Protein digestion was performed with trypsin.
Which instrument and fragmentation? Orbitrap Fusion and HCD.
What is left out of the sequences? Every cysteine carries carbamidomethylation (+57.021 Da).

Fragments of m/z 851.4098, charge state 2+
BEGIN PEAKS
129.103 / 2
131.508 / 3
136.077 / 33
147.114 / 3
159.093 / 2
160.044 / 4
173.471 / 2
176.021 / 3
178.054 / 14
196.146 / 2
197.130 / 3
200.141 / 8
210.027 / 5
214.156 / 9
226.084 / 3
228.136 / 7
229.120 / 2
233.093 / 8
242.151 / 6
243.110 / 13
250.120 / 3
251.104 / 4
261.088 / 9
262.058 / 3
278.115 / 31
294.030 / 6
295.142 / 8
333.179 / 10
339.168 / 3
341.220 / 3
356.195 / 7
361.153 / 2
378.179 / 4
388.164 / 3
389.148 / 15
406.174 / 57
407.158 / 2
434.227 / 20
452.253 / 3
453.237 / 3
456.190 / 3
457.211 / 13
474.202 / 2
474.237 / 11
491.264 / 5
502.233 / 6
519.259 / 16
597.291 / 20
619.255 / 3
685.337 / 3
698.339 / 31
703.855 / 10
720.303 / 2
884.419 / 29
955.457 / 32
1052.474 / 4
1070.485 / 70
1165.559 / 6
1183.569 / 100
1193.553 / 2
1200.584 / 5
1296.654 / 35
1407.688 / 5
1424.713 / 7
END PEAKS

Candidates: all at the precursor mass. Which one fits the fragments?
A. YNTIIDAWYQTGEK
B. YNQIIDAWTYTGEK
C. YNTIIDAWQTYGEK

B - YNQIIDAWTYTGEK. For the b and y ions, the match counts are 5 for A, 14 for B and 5 for C.

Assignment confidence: 99%
Fragment annotation: 1183.569 (y10); 1070.485 (y9); 406.174 (b3); 1296.654 (y11); 136.077 (Y immonium); 955.457 (y8); 698.339 (y6); 278.115 (b2); 884.419 (y7); 434.227 (y4); 597.291 (y5); 519.259 (b4); 389.148 (b3-NH3); 243.110 (int NQ); 703.855 (y12-H2O++); 333.179 (y3); 214.156 (int QI-CO); 261.088 (b2-NH3); 1424.713 (y12); 356.195 (int NQI); 242.151 (int QI); 502.233 (b4-NH3); 1165.559 (y10-H2O); 1407.688 (y12-NH3); 491.264 (a4); 378.179 (a3); 1052.474 (y9-H2O); 250.120 (a2); 147.114 (y1); 388.164 (b3-H2O); 159.093 (W immonium); 129.103 (y1-H2O); 229.120 (int ID); 474.202 (int DAWT)